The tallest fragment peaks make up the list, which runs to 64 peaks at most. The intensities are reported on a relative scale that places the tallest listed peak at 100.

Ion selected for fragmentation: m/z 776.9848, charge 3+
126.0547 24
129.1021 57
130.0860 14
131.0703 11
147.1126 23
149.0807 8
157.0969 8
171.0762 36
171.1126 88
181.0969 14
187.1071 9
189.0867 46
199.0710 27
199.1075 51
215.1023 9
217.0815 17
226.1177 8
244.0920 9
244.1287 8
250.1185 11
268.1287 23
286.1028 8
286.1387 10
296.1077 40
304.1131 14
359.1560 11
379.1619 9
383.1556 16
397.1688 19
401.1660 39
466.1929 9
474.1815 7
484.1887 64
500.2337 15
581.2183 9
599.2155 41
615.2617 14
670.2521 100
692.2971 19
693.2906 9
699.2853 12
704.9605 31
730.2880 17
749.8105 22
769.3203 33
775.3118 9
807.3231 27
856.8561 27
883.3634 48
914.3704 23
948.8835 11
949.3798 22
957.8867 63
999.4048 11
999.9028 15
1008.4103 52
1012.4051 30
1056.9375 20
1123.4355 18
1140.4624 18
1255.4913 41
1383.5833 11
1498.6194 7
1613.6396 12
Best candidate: ESPTSDVDDKDQENVADSTC(mmts)K (near certain)
Modifications: methylthio (MMTS) blocking on C20 | Calculated mass: 2327.9370 Da | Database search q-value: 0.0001 | Source protein: Uncharacterized protein (AXG93_4360s1130, A0A176W1C0) | Protein positions: 202-222 | Neutral mass: 2327.933 Da | Residues whose order the peaks leave open: E1-S2, S18-T19
Labelled peaks:
126.0547 24 unassigned
129.1021 57 y1-H2O
130.0860 14 y1-NH3
131.0703 11 unassigned
147.1126 23 y1
149.0807 8 unassigned
157.0969 8 unassigned
171.0762 36 unassigned
171.1126 88 internal VA
181.0969 14 internal PT-H2O
187.1071 9 internal DV-CO
189.0867 46 a2
199.0710 27 b2-H2O
199.1075 51 internal PT
215.1023 9 internal DV
217.0815 17 b2
226.1177 8 unassigned
244.0920 9 internal DQ
244.1287 8 internal DK
250.1185 11 unassigned
268.1287 23 unassigned
286.1028 8 internal TSD-H2O
286.1387 10 a3
296.1077 40 y2
304.1131 14 internal TSD
359.1560 11 internal DDK
379.1619 9 unassigned
383.1556 16 unassigned
397.1688 19 b4-H2O
401.1660 39 internal PTSD
466.1929 9 unassigned
474.1815 7 internal DDKD
484.1887 64 y4
500.2337 15 internal PTSDV
581.2183 9 unassigned
599.2155 41 y5
615.2617 14 internal PTSDVD
670.2521 100 y6
692.2971 19 y12(2+)
693.2906 9 unassigned
699.2853 12 unassigned
704.9605 31 y19(3+)
730.2880 17 unassigned
749.8105 22 y13(2+)
769.3203 33 y7
775.3118 9 unassigned
807.3231 27 y14(2+)
856.8561 27 y15(2+)
883.3634 48 y8
914.3704 23 y16(2+)
948.8835 11 y17-H2O(2+)
949.3798 22 y17-NH3(2+)
957.8867 63 y17(2+)
999.4048 11 y18-H2O(2+)
999.9028 15 y18-NH3(2+)
1008.4103 52 y18(2+)
1012.4051 30 y9
1056.9375 20 y19(2+)
1123.4355 18 y10-NH3
1140.4624 18 y10
1255.4913 41 y11
1383.5833 11 y12
1498.6194 7 y13
1613.6396 12 y14

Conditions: The sample derives from Marchantia polymorpha. Enzymatic digestion was performed using trypsin. Mass spectrometer Orbitrap Exploris 480, fragmentation HCD.